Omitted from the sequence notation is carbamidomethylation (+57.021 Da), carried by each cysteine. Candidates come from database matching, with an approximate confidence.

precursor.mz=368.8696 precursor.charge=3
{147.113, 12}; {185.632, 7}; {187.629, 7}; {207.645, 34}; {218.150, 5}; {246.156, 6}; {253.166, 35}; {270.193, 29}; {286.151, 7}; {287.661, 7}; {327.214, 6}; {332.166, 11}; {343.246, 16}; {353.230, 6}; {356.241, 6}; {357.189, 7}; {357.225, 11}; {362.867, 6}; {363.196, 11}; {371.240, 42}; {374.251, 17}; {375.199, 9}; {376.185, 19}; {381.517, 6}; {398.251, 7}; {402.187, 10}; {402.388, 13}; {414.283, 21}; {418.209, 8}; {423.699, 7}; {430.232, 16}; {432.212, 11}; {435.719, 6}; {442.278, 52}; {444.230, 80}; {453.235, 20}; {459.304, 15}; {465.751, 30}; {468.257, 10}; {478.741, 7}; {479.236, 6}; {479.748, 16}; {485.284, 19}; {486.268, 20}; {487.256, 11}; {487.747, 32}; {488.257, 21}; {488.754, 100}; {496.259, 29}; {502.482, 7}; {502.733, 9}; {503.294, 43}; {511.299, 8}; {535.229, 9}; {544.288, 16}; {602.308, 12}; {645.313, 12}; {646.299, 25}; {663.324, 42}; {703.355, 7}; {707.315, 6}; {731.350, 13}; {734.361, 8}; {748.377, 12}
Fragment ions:
  147.113 y1
  218.150 y2
  374.251 y3
  187.629 y3^2
  503.294 y4
  663.324 y5
  332.166 y5^2
  734.361 y6
  418.209 y7^2
  496.259 y8^2
  270.193 b2
  371.240 b3
  442.278 b4
  602.308 b5
  731.350 b6
  444.230 b7^2
  479.748 b8^2
  356.241 y3-H2O
  357.225 y3-NH3
  485.284 y4-H2O
  486.268 y4-NH3
  645.313 y5-H2O
  646.299 y5-NH3
  487.256 y8-H2O^2
  487.747 y8-NH3^2
  253.166 b2-NH3
  353.230 b3-H2O
  435.719 b7-NH3^2
  343.246 a3
  414.283 a4
  703.355 a6
  362.867 precursor-H2O^3
  363.196 precursor-NH3^3
  286.151 int(ER)
  357.189 int(ERA)
Peptide: LRTACERAK
Conf.: confident, 99%
Matched intensity: 61%
Backbone bonds with an ion: 8 of 8
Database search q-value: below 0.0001
Precursor neutral mass: 1103.587 Da
Order not fixed by the main ion series: none

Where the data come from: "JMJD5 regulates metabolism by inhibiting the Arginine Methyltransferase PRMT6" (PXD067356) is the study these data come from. The study covers Homo sapiens and Mus musculus. The sample: genotype: JMJD5 catalytically dead mutant. The digest was prepared with trypsin. MS instrument: Orbitrap Fusion Lumos | fragmentation: HCD.